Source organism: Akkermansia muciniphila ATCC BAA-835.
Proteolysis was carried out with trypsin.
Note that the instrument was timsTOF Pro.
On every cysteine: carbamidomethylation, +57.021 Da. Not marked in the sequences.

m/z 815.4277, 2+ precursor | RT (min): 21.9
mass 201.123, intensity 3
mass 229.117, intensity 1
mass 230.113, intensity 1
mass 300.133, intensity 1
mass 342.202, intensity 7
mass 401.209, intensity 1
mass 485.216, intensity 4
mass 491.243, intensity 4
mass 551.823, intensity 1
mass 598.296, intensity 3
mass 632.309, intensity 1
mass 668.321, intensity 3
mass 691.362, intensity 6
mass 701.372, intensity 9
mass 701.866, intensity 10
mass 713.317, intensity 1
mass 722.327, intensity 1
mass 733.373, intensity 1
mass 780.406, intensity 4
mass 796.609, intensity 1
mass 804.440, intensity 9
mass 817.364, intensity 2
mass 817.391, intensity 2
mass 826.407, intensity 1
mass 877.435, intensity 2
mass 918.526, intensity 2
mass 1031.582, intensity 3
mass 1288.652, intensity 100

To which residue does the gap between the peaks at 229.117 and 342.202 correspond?
Gap: 113.085 | Match: leucine or isoleucine (L/I) | Residue mass: 113.084

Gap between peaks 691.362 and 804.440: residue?
The gap is 113.078, which matches leucine or isoleucine (L/I), residue mass 113.084.

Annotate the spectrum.
- 491.243: y4
- 691.362: y6 +SI
- 804.440: y7 +I
- 1031.582: y9 +NI
- 1288.652: y11 +PC
- 701.372: y12^2 +I
- 229.117: b2 +DI
- 342.202: b3 +I
- 713.317: b6 +PCN
- 826.407: b7 +I
- 201.123: a2
- 230.113: internal TQ
- 485.216: internal IPCN
- 598.296: internal PCNII

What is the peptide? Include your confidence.
#1 DIIPCNIISITQDK (confidence 99%)

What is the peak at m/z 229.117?
The peak at m/z 229.117 is b2: the first 2 residues (DI), charge 1+.

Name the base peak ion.
The signal at m/z 1288.652 is annotated y11: the last 11 residues (PCNIISITQDK), charge 1+.